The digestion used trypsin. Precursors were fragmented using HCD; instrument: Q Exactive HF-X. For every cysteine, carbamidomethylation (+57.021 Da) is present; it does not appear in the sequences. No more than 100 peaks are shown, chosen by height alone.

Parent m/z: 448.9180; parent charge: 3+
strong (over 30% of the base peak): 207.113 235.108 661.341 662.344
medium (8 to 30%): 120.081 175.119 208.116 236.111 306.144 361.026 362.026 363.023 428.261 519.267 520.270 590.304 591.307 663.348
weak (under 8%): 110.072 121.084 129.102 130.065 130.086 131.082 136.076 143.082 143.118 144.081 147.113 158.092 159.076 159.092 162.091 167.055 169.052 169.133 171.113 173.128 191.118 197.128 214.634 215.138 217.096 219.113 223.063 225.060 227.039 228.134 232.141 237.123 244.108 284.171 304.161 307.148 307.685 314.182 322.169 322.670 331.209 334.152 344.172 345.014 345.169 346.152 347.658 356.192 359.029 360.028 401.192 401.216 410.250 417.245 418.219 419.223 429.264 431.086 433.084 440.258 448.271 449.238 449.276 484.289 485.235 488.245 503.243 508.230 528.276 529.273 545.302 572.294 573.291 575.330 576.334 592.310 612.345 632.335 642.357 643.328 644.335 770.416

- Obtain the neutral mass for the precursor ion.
  1343.732 Da, calculated as (m/z − 1.00728) × 3.

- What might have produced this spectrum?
  SAK[+114.0429]AGLQFPVGR
P(correct): 0.99
Lower-ranked matches: nothing close

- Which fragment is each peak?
  120.081 → immonium F
121.084 → immonium F M+1
131.082 → a2
158.092 → y1-NH3
159.076 → b2
175.119 → y1
214.634 → y4++
215.138 → y4++ M+1
232.141 → y2
314.182 → y3-NH3
331.209 → y3
401.216 → b3
410.250 → y4-H2O
428.261 → y4
429.264 → y4 M+1
529.273 → b5
575.330 → y5
576.334 → y5 M+1
642.357 → b6
770.416 → b7
Another precursor seems to contribute: SFAATGWR [z=2] - b2 235.108, b3 306.144, y3 418.219, y4 519.267, y5 590.304, y6 661.341